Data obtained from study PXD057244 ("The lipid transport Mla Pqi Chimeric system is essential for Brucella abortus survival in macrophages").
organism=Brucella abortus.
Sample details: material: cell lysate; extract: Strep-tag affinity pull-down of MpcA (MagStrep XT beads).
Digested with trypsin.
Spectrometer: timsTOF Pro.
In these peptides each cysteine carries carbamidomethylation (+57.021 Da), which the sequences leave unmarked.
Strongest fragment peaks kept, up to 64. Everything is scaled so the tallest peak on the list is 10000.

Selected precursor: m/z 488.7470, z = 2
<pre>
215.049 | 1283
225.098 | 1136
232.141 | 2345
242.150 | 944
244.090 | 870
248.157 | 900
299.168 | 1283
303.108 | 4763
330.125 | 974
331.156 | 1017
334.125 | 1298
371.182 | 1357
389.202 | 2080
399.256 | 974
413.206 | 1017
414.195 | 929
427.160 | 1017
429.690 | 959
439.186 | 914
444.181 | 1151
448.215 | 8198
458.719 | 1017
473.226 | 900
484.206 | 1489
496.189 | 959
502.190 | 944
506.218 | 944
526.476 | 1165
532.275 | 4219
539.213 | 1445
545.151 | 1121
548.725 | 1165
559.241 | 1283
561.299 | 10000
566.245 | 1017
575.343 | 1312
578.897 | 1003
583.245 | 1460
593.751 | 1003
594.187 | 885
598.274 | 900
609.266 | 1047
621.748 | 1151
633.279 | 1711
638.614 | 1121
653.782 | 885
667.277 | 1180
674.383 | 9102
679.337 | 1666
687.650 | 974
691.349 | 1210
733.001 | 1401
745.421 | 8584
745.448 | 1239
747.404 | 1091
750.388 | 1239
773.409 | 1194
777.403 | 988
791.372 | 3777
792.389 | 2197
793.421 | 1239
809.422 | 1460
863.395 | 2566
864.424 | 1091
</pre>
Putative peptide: ACALITDGR (99%)
Precursor mass error: -1.3 ppm
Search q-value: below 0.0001
Precursor neutral mass: 975.479 Da
Stretches of unproven order: A1-C2, T6-D7, G8-R9
Peak assignments: [(561.30, "y(5)"), (674.38, "y(6)"), (745.42, "y(7)"), (448.22, "y(4)"), (303.11, "b(3)"), (232.14, "y(2)")]